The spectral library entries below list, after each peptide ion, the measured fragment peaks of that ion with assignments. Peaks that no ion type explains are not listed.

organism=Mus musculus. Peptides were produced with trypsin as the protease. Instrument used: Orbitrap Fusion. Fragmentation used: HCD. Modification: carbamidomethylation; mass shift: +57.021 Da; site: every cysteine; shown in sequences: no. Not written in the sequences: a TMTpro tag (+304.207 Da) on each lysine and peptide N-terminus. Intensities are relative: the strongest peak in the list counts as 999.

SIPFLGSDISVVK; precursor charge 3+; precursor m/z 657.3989
120.0807 166 immonium F
171.1128 34 internal-LG
183.1127 40 internal-IS-H2O
201.1232 72 internal-IS
217.1339 45 internal-PF-CO
245.1283 80 internal-PF
305.2148 73 cleaved tag
373.1721 117 internal-LGSD
392.2476 225 b_1
451.3212 566 y_1
477.3367 73 a_2
487.3215 116 b_2-H2O
505.3319 745 b_2
550.3900 793 y_2
617.2939 64 internal-PFLGSD
649.4594 229 y_3
721.4589 122 a_4
736.4909 331 y_4
749.4537 999 b_4
834.5443 53 a_5
862.5376 229 b_5
919.5593 104 b_6
1006.5981 53 b_7
1121.6188 270 b_8
1303.7283 41 b_10-H2O
Confidence: almost certain

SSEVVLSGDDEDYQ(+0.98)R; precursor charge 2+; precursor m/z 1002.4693
175.1193 801 y_1
392.2467 308 b_1
467.2253 999 y_3
523.1710 309 internal-DEDY
608.3203 525 b_3
707.3910 504 b_4
711.2956 782 y_5
806.4578 520 b_5
826.3236 872 y_6
919.5435 457 b_6
1085.4027 313 y_9
1198.4835 302 y_10
Confidence: almost certain